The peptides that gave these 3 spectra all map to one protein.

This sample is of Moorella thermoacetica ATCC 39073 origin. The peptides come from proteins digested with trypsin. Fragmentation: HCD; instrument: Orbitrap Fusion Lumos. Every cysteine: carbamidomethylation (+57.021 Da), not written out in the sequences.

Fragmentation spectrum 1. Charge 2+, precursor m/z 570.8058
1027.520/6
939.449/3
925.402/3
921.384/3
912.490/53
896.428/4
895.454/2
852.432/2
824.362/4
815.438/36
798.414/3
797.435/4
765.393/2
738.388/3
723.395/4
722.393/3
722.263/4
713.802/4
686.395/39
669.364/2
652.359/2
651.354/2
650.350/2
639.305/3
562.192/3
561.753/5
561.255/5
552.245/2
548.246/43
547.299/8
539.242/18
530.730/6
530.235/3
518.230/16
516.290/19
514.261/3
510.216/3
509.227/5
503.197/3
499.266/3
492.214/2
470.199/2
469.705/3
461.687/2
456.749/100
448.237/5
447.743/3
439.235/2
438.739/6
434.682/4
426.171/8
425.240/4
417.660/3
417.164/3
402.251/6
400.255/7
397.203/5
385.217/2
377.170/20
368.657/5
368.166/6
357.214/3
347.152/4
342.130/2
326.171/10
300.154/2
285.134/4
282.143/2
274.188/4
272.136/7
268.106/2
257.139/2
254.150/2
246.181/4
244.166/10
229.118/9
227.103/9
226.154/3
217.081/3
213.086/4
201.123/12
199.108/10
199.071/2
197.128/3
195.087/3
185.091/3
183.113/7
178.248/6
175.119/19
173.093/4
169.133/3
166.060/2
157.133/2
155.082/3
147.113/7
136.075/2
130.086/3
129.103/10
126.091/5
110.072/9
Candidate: IDPEK[Acetyl]NQVR
Assignment confidence: 90%
Alternative assignments: none
Peak annotations: y7(2+) 456.749, y7 912.490, y5 686.395, y6 815.438, y1 175.119, y4 516.290, a2 201.123, int. PE-CO 199.108, b3 326.171, b2 229.118, int. PE 227.103, y8 1027.520, y7-NH3(2+) 448.237, imm K(ac)-NH3 126.091, y6-H2O 797.435, y2 274.188, int. DP 213.086, y4-NH3 499.266, y7-H2O(2+) 447.743, y8(2+) 514.261, y6-NH3 798.414, int. DP-CO 185.091, int. EK[Acetyl] 300.154, int. DPE 342.130, y5-NH3 669.364, int. EK[Acetyl]-H2O 282.143, y3-NH3 385.217

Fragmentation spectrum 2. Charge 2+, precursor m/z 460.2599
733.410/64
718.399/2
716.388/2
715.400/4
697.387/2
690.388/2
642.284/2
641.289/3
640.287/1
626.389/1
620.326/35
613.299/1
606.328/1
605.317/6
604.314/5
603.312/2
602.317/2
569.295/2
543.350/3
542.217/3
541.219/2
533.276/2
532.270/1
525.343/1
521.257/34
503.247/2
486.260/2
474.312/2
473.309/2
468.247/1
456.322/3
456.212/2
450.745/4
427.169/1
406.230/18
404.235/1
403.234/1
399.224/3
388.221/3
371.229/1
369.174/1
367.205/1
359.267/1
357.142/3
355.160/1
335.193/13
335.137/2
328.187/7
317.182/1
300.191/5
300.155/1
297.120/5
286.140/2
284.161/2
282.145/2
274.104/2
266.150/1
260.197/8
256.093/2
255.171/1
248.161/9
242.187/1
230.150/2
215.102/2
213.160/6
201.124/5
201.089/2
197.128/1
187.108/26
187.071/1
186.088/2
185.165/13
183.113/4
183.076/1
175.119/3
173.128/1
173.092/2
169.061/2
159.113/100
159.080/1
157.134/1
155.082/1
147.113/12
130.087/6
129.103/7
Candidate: SVLVDASTK
Assignment confidence: 99%
Alternative assignments: none
Peak annotations: a2 159.113, y7 733.410, y6 620.326, y5 521.257, b2 187.108, y4 406.230, int. VL-CO 185.165, y3 335.193, y1 147.113, y2 248.161, y1-H2O 129.103, int. LVD 328.187, y1-NH3 130.087, int. VL 213.160, b3 300.191, y7-H2O 715.400, int. LVDA 399.224, y4-H2O 388.221, y2-H2O 230.150, int. VDA 286.140, y5-H2O 503.247, y6-H2O 602.317, int. DAS 274.104, y7-NH3 716.388, int. DAS-H2O 256.093, int. VD 215.102, int. DA 187.071, y3-H2O 317.182, y7(2+) 367.205

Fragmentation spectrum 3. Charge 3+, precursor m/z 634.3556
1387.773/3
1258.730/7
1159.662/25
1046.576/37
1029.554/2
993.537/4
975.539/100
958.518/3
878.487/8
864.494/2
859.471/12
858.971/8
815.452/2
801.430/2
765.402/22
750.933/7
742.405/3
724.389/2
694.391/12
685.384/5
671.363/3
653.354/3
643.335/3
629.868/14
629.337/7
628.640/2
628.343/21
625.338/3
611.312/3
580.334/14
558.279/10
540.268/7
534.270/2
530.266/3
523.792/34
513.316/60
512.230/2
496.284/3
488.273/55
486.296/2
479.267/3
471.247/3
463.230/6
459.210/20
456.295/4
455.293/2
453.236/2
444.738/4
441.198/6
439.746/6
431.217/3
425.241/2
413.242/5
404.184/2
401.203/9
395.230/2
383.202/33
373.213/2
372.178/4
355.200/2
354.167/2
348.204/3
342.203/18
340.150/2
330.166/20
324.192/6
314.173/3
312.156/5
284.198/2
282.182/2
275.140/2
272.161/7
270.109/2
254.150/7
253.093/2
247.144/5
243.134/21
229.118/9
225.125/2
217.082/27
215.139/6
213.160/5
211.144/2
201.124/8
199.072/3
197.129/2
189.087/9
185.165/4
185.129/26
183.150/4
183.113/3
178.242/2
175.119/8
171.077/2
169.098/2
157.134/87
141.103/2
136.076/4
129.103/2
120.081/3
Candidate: AISELEVLAPLHN[Deamidated]GPALR
Assignment confidence: 99%
Alternative assignments: none
Peak annotations: y9 975.539, a2 157.134, y5 513.316, y9(2+) 488.273, y10 1046.576, y10(2+) 523.792, y7(2+) 383.202, int. SE 217.082, b2 185.129, y11 1159.662, y7 765.402, int. EL 243.134, y6 628.343, int. SELE 459.210, int. ISE 330.166, int. LEV 342.203, y11(2+) 580.334, y12(2+) 629.868, y16(2+) M+1 859.471, y13(2+) 694.391, b4 401.203, int. SE-CO 189.087, int. EV 229.118, y1 175.119, int. IS 201.124, y16(2+) 858.971, y8 878.487, y14(2+) 750.933, y12 1258.730, b3-H2O 254.150, b3 272.161, int. EL-CO 215.139, int. PLHN[Deamidated] 463.230, y8(2+) 439.746, int. LEV-H2O 324.192, int. VL 213.160, int. ISE-H2O 312.156, int. EVLA 413.242, y13-H2O(2+) 685.384, int. ELE 372.178, int. PL-CO 183.150, int. VL-CO 185.165, y4 456.295, int. SE-H2O 199.072, b6 643.335, b7 742.405, y13 1387.773, y9-NH3 958.518, int. IS-H2O 183.113, int. ELEV 471.247, int. PLH 348.204, y6-NH3 611.312, int. ELE-H2O 354.167, int. VLA 284.198, int. PL 211.144, int. HN[Deamidated] 253.093, int. AP 169.098, int. EL-H2O 225.125, b7-H2O 724.389, int. LAP 282.182, y10-NH3 1029.554, int. N[Deamidated]GP 270.109, int. AP-CO 141.103, y15(2+) 815.452

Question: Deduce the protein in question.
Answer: Acetate kinase (ackA, Q2RJY3).

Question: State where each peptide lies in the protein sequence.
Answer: SVLVDASTK (101-109), AISELEVLAPLHNGPALR (111-128), IDPEKNQVR (353-361).

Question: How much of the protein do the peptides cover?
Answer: 36 of 397 residues (9%).